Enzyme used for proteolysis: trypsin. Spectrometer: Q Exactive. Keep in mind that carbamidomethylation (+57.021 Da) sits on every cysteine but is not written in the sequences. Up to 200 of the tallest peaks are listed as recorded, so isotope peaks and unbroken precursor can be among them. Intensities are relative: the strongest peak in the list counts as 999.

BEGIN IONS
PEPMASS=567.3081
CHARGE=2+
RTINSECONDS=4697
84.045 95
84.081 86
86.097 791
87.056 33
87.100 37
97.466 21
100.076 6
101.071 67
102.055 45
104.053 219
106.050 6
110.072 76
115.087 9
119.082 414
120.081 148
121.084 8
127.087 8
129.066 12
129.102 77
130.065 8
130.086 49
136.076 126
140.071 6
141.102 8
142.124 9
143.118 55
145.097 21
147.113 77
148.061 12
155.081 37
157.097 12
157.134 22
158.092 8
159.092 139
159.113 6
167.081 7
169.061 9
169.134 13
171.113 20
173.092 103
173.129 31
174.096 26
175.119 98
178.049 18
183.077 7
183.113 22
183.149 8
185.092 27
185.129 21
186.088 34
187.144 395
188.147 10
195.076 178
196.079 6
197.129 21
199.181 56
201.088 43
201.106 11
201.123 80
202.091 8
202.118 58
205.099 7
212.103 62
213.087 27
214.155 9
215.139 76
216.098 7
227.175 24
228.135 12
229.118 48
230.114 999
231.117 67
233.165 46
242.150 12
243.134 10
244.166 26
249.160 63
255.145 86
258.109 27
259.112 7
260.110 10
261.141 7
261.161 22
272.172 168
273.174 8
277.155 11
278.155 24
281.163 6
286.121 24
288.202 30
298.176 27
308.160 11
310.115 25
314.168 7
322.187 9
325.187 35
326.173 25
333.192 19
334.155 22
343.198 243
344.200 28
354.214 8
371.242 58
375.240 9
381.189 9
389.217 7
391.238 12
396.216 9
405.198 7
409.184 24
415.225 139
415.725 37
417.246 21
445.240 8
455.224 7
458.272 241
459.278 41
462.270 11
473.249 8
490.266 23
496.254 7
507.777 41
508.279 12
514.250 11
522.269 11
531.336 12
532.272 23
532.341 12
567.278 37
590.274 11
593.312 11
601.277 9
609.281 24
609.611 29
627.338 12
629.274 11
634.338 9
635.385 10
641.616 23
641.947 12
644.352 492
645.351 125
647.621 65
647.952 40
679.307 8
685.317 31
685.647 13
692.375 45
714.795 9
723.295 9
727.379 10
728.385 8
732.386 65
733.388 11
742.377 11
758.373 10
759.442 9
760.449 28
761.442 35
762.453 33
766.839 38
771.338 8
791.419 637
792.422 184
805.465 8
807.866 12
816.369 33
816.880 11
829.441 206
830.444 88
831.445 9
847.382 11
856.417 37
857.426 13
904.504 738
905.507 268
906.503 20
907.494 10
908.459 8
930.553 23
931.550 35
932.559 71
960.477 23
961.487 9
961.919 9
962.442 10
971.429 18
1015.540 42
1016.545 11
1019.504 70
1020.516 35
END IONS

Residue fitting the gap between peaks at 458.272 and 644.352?
The two peaks differ by 186.080; this matches tryptophan (W), residue mass 186.079.

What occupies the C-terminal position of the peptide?
R (arginine).

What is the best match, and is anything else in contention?
TQLFWSVPR, probability 99%

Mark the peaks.
b2 = 230.114, imm L/I = 86.097, y7 = 904.504, y6 = 791.419, y5 = 644.352, y7 isotope = 905.507, b3 = 343.198, y4 = 458.272, y6 isotope = 792.422, y2 = 272.172, imm F = 120.081, imm W = 159.092, y5 isotope = 645.351, y1 = 175.119, imm Q-NH3 = 84.045, y2-NH3 = 255.145, imm Q = 101.071, b2 isotope = 231.117, b2-H2O = 212.103, a2 = 202.118, y3 = 371.242, internal LF-CO = 233.165, y8-NH3 = 1015.540, y4 isotope = 459.278, y8-H2O++ = 507.777, imm L/I isotope = 87.100, b3-H2O = 325.187, b3 isotope = 344.200, b2-NH3 = 213.087, b3-NH3 = 326.173, b4 = 490.266, internal LF = 261.161, internal FW = 334.155, internal VP = 197.129, y7 2nd isotope = 906.503, internal VP-CO = 169.134, internal QL = 242.150, y8-H2O++ isotope = 508.279, a4 = 462.270, y8-NH3 isotope = 1016.545, internal QL-CO = 214.155, y6++ = 396.216, y2 isotope = 273.174, imm F isotope = 121.084, y1-NH3 = 158.092, y3-NH3 = 354.214, internal QLF = 389.217, y5-NH3++ = 314.168